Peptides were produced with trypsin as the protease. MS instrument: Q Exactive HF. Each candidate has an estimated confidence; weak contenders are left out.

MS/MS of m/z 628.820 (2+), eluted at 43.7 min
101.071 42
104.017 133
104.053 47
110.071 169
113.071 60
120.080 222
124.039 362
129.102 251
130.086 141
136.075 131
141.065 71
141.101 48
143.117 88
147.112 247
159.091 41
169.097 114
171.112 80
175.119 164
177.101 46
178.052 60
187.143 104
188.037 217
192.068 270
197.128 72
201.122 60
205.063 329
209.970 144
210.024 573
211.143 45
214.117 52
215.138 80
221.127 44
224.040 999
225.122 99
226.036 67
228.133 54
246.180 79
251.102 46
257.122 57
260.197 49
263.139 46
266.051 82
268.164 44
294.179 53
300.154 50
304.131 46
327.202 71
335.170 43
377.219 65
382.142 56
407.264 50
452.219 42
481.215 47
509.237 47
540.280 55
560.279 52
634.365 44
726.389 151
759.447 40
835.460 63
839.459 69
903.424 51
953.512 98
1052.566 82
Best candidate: GM[Oxidation]VNLVSYMVK, 0.99
Modified residues: oxidation on M2
Molecular formula: C55H93N13O16S2
Calculated mass: 1255.6305 Da
Intensity explained: 27%
Bond coverage: 8 of 10
Neutral mass: 1255.625 Da
Residues the ladder does not order: G1-M2, V6-S7
Annotation: 104.053 immonium M | 129.102 y1-H2O | 130.086 y1-NH3 | 136.075 immonium Y | 141.065 b2-CH4SO | 147.112 y1 | 205.063 b2 | 246.180 y2 | 304.131 b3 | 327.202 internal VNL | 377.219 y3 | 382.142 internal SYM | 540.280 y4 | 726.389 y6 | 839.459 y7 | 953.512 y8 | 1052.566 y9